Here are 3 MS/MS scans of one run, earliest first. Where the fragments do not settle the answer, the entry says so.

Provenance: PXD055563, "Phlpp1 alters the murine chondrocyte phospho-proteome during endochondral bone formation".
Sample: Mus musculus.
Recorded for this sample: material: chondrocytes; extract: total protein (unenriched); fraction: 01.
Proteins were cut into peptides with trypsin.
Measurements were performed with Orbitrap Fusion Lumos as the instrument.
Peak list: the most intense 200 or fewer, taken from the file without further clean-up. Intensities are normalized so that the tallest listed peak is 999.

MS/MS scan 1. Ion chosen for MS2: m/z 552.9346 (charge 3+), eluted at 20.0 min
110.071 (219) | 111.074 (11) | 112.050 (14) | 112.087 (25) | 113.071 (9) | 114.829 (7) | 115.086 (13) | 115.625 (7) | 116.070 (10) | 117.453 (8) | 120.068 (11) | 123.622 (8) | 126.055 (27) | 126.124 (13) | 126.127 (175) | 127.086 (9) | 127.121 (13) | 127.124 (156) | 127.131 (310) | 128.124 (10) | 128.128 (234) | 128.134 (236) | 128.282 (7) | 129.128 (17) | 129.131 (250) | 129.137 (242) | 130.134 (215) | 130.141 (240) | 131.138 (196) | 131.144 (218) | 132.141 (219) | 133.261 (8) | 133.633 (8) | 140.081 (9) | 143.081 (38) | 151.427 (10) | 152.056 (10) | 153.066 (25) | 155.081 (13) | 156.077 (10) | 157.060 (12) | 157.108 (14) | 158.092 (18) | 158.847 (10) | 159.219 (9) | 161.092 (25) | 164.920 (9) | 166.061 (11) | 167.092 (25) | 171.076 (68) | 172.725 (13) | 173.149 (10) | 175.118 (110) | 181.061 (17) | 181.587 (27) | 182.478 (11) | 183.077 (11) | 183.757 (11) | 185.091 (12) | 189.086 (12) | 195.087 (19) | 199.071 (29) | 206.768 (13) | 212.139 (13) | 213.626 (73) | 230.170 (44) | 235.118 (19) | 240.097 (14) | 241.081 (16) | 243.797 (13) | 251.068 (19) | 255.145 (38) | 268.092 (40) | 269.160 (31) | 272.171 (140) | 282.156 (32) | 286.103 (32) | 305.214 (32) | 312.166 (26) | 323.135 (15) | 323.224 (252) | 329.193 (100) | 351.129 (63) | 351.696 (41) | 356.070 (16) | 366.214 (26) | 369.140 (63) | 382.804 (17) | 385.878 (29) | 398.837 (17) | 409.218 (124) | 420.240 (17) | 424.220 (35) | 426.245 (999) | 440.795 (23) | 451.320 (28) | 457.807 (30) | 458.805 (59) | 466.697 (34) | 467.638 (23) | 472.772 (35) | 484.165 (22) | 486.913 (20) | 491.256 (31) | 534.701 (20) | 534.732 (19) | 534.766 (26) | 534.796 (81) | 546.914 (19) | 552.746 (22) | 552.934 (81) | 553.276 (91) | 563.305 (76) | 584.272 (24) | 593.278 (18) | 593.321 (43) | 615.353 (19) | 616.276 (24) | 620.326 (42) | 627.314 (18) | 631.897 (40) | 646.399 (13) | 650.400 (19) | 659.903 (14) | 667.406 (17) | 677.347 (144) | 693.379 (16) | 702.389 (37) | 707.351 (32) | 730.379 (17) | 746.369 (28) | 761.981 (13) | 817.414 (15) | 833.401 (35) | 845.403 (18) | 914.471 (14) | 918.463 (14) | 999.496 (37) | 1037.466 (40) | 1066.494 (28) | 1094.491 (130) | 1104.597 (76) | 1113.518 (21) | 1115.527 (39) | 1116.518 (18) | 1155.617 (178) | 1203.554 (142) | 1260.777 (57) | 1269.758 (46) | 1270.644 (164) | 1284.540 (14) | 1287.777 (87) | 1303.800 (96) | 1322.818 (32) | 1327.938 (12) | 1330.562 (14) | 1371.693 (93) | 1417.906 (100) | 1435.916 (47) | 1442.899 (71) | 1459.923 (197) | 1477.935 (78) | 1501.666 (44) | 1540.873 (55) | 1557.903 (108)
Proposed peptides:
1) (tmtpro)-Q(-nh3)SSTDSSGGHPGPR | fair, 70%
Labelled peaks: 110.071 H immonium; 111.074 H immonium M+1; 112.087 R-NH3 immonium; 126.124 reporter; 126.127 reporter; 127.121 reporter; 127.124 reporter; 127.131 reporter; 128.124 reporter; 128.128 reporter; 128.134 reporter; 129.128 reporter; 129.131 reporter; 129.137 reporter; 130.134 reporter; 130.141 reporter; 131.138 reporter; 131.144 reporter; 132.141 reporter; 157.108 y1-H2O; 158.092 y1-NH3; 175.118 y1; 213.626 y4(2+); 255.145 y2-NH3; 272.171 y2; 282.156 y5(2+); 305.214 intact tag; 312.166 y3-NH3; 329.193 y3; 409.218 y4-NH3; 426.245 y4; 552.934 precursor(3+); 563.305 y5; 616.276 b10(2+); 620.326 y6; 677.347 y7; 746.369 y8-H2O; 833.401 y9-H2O; 1037.466 b8; 1066.494 a9; 1094.491 b9

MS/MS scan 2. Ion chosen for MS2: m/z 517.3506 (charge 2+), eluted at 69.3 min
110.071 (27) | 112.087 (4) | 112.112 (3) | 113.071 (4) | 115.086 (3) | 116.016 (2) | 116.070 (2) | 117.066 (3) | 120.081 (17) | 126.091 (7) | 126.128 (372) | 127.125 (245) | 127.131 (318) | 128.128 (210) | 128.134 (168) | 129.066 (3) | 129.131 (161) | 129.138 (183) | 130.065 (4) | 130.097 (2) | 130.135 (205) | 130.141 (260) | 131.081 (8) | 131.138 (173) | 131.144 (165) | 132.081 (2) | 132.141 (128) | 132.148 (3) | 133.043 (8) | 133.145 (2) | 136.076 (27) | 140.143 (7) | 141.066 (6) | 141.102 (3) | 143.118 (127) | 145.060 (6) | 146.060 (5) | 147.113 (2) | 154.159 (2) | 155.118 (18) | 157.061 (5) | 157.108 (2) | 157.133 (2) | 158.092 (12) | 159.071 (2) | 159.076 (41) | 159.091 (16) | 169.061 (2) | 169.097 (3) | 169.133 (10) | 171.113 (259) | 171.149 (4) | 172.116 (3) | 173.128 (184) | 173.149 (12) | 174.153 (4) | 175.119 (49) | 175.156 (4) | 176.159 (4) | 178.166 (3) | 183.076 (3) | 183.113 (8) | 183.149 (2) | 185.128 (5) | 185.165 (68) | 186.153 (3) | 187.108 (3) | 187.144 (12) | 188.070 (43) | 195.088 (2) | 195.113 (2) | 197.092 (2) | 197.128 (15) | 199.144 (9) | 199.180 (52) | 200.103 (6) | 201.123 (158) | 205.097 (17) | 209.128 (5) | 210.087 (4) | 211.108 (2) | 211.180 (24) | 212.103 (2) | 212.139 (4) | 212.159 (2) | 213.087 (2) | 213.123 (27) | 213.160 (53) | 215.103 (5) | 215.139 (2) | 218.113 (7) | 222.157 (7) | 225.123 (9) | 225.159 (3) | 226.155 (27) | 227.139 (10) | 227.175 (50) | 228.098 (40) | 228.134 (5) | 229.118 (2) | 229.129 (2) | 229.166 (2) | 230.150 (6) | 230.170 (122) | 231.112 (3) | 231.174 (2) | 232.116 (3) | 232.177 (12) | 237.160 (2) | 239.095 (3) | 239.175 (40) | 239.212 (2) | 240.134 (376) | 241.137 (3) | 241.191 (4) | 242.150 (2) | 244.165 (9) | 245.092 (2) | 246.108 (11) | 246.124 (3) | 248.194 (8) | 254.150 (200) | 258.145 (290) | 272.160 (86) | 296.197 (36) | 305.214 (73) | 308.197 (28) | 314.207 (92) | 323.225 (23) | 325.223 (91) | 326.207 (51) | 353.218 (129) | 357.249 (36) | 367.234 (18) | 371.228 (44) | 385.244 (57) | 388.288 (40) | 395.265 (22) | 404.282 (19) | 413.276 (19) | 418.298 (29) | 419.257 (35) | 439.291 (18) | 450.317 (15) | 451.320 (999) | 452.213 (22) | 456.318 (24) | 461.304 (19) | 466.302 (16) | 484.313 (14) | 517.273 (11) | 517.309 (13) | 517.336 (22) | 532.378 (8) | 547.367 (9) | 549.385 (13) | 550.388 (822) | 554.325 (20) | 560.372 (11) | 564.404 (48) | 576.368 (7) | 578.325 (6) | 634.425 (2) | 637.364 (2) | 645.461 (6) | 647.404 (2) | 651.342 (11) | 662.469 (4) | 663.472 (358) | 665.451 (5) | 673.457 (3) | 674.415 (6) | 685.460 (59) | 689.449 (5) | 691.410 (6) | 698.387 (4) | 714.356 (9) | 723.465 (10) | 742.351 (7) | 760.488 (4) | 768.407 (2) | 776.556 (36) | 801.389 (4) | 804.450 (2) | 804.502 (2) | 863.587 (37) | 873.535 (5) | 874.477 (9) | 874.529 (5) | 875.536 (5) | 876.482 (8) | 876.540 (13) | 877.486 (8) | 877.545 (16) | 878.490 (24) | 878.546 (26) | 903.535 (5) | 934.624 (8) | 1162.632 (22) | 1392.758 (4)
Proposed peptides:
1) VASLLVK(tmtpro) | good, 95%
Molecular formula: C42[13C]7H89N9[15N]2O12 | Theoretical neutral mass: 1032.6868 Da | Mass error: -0.1 ppm | Backbone bonds with an ion: 6 of 6
Labelled peaks: 126.128 reporter; 127.125 reporter; 127.131 reporter; 128.128 reporter; 128.134 reporter; 129.131 reporter; 129.138 reporter; 130.135 reporter; 130.141 reporter; 131.081 int(AS-CO); 131.138 reporter; 131.144 reporter; 132.141 reporter; 132.148 reporter; 133.145 reporter; 141.066 int(AS-H2O); 143.118 a2; 159.076 int(AS); 171.113 b2; 172.116 b2 M+1; 173.128 int(SL-CO); 183.113 int(SL-H2O); 185.165 int(LV-CO); 199.180 int(LL-CO); 201.123 int(SL); 213.160 int(LV); 227.175 int(LL); 230.150 a3; 240.134 b3-H2O; 241.137 b3-H2O M+1; 254.150 int(ASL-H2O); 258.145 b3; 272.160 int(ASL); 296.197 int(SLL-H2O); 305.214 intact tag; 314.207 int(SLL); 353.218 b4-H2O; 371.228 b4; 385.244 int(ASLL); 413.276 int(SLLV); 451.320 y1; 456.318 a5; 466.302 b5-H2O; 484.313 b5; 532.378 y2-H2O; 550.388 y2; 645.461 y3-H2O; 663.472 y3; 776.556 y4; 863.587 y5; 934.624 y6

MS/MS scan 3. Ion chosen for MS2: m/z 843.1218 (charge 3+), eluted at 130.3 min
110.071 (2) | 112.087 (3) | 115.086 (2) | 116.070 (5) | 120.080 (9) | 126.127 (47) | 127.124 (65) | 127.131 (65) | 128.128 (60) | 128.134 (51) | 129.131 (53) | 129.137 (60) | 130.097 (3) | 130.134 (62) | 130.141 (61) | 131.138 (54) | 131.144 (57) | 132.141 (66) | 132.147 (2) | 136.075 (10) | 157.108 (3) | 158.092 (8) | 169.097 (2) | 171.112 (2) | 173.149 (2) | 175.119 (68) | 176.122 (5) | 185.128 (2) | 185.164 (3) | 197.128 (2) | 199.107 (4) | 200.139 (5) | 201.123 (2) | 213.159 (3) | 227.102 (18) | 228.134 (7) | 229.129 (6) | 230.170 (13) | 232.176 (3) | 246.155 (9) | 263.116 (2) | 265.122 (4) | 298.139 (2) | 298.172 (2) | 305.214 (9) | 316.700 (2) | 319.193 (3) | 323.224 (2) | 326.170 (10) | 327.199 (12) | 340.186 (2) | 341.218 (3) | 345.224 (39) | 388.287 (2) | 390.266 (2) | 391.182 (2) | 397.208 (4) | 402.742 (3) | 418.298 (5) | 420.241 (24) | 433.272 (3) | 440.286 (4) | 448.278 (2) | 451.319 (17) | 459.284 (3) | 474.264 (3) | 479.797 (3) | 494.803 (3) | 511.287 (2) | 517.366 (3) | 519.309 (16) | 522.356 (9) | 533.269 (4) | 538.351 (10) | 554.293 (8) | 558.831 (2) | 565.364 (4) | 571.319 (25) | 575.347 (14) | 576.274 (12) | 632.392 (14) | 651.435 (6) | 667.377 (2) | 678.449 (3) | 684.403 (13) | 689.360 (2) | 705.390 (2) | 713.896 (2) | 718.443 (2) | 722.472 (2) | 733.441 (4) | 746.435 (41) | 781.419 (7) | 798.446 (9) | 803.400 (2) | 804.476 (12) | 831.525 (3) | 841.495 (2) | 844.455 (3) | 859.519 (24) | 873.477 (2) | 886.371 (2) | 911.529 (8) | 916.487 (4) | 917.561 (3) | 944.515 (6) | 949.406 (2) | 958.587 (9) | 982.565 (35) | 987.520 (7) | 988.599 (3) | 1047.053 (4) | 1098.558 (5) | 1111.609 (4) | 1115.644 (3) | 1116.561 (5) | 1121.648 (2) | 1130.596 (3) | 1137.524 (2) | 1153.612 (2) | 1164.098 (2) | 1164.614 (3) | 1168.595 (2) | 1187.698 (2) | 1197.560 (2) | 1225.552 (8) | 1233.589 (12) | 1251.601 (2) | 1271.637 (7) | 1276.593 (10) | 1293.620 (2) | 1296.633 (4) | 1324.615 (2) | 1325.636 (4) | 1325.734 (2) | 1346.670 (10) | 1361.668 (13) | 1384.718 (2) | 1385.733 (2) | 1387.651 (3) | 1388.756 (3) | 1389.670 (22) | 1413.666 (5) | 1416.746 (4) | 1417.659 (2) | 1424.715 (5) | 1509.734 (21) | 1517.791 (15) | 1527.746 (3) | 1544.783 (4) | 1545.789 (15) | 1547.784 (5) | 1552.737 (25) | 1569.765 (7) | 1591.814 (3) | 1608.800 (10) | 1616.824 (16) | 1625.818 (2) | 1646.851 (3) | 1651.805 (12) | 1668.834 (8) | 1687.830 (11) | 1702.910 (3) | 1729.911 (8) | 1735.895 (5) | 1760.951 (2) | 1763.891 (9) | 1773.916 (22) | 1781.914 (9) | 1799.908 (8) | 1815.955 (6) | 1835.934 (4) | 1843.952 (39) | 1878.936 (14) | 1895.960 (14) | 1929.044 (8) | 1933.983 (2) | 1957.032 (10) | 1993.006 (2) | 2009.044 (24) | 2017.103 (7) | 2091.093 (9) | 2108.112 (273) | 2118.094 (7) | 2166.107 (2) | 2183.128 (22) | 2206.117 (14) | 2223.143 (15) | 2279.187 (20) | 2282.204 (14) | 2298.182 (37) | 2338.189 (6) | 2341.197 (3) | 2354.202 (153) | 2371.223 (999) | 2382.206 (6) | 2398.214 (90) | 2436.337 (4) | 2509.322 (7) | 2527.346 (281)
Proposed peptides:
1) (tmtpro)-DVLNLVYLC(cam)EALNLPEVAR + a sodium ion in place of a proton (+21.982 Da) (site open) | good, 90%
Labelled peaks: 112.087 R-NH3 immonium; 126.127 reporter; 127.124 reporter; 127.131 reporter; 128.128 reporter; 128.134 reporter; 129.131 reporter; 129.137 reporter; 130.134 reporter; 130.141 reporter; 131.138 reporter; 131.144 reporter; 132.141 reporter; 132.147 reporter; 136.075 Y immonium; 157.108 y1-H2O; 158.092 y1-NH3; 175.119 y1; 176.122 y1 M+1; 229.129 y2-NH3; 246.155 y2; 305.214 intact tag; 326.170 int(PEV); 327.199 int(VLN); 340.186 int(LPE); 341.218 int(LNL); 345.224 y3; 397.208 int(PEVA); 420.241 b1; 440.286 int(VLNL); 474.264 y4; 519.309 b2; 554.293 y5-NH3; 571.319 y5; 632.392 b3; 667.377 y6-NH3; 684.403 y6; 718.443 a4; 746.435 b4; 781.419 y7-NH3; 798.446 y7; 831.525 a5; 859.519 b5; 911.529 y8; 958.587 b6; 982.565 y9; 1116.561 y10-NH3; 1121.648 b7; 1276.593 y11-NH3; 1293.620 y11; 1389.670 y12-NH3; 1517.791 a10; 1545.789 b10; 1552.737 y13-NH3; 1569.765 y13; 1616.824 b11; 1651.805 y14-NH3; 1668.834 y14; 1729.911 b12; 1781.914 y15; 1815.955 a13; 1843.952 b13; 1878.936 y16-NH3; 1895.960 y16; 1929.044 a14; 1957.032 b14; 2009.044 y17; 2091.093 y18-NH3; 2108.112 y18; 2166.107 b16-NH3; 2183.128 b16; 2282.204 b17; 2527.346 precursor